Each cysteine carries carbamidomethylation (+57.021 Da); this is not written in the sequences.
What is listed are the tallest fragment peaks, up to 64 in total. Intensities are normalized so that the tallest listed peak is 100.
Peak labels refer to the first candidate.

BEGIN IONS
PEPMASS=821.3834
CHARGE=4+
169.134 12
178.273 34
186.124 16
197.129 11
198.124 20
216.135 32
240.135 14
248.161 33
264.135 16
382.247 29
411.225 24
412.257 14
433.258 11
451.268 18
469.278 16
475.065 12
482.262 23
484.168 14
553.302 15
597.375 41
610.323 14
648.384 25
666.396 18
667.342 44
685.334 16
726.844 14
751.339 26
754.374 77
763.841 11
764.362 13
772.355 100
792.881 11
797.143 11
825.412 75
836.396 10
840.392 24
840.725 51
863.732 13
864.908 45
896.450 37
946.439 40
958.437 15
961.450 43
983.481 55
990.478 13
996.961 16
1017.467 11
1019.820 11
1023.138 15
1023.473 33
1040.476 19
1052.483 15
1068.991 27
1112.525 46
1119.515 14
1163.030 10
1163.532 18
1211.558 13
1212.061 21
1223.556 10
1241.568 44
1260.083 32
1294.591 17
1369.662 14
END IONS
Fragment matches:
248.161 → y(2)
411.225 → y(3)
482.262 → y(4)
553.302 → y(5)
610.323 → y(6)
667.342 → y(7)
754.374 → y(8)
825.412 → y(9)
896.450 → y(10)
983.481 → y(11)
1112.525 → y(12)
1241.568 → y(13)
1369.662 → y(14)
685.334 → y(14)^2
792.881 → y(16)^2
836.396 → y(17)^2
864.908 → y(18)^2
946.439 → y(19)^2
996.961 → y(20)^2
1040.476 → y(21)^2
1068.991 → y(22)^2
1119.515 → y(23)^2
1163.030 → y(24)^2
1211.558 → y(25)^2
1260.083 → y(26)^2
840.392 → y(26)^3
1023.138 → y(31)^3
216.135 → b(2)
412.257 → b(4)
469.278 → b(5)
597.375 → b(6)
1223.556 → y(13)-H2O
1294.591 → y(27)-H3PO4^2
198.124 → b(2)-H2O
451.268 → b(5)-H2O
666.396 → b(7)-H3PO4
169.134 → internal PV-CO
186.124 → internal GK
197.129 → internal PV
382.247 → internal PVGK
840.725 → y(26)^3 13C
1023.473 → y(31)^3 13C
1163.532 → y(24)^2 13C
1212.061 → y(25)^2 13C
Best candidate: KSPVGKS(ph)PPSTGSTYGSSQKEESAASGGAAYTK, 95%
Mods: phosphorylation on S7
Residues whose order the peaks leave open: K1-S2, P3-V4, S18-Q19, T32-K33

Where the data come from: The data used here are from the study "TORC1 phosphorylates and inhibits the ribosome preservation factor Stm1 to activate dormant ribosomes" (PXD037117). The study covers Saccharomyces cerevisiae and Homo sapiens. What were the spectra measured on? Orbitrap Fusion Lumos.